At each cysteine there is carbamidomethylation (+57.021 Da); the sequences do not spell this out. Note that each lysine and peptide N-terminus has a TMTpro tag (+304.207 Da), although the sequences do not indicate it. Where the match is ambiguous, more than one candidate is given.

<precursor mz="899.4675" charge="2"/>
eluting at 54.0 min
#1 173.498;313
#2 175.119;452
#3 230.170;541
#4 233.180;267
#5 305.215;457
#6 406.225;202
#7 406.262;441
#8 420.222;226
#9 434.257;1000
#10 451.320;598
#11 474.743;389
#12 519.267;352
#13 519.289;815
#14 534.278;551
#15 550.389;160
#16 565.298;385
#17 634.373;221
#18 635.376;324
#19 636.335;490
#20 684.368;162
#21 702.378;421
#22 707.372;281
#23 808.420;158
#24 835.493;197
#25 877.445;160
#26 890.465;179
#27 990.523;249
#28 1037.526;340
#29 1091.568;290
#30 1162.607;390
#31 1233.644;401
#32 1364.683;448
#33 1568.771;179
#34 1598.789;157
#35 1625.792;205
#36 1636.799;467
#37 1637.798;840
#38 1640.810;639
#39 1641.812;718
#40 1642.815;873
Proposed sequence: EMAATSAAIEAATTR [99%]
Mods: only the fixed ones; Elemental formula: C68[13C]7H129N19[15N]2O27S; Calculated monoisotopic mass: 1796.9263 Da; Precursor error: -3.3 ppm; Explained intensity: 44%; Bonds covered: 8 of 14; Source protein: Huntingtin interacting protein 1 (Hip1, A0ABK0LGQ7); Residues: 798-812; Observed mass: 1796.920 Da; Stretches of unproven order: S6-A8, I9-E10, A11-T14
Assignments:
y1 +R 175.119
y5 519.289
y10 990.523
y11 +T 1091.568
y12 +A 1162.607
y13 +A 1233.644
y14 +M 1364.683
b1 +E 434.257
b2 +M 565.298
b3 +A 636.335
b4 +A 707.372
b5 +T 808.420
b8 +SAA 1037.526
b6-H2O 877.445
a1 406.262
precursor-H2O 2+ 890.465
whole tag 305.215

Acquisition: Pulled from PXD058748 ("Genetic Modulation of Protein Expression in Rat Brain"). The sample was taken from Rattus norvegicus. Sample details: material: whole brain. Digest: trypsin. The peptide ions were fragmented by HCD; the mass spectrometer was Orbitrap Fusion.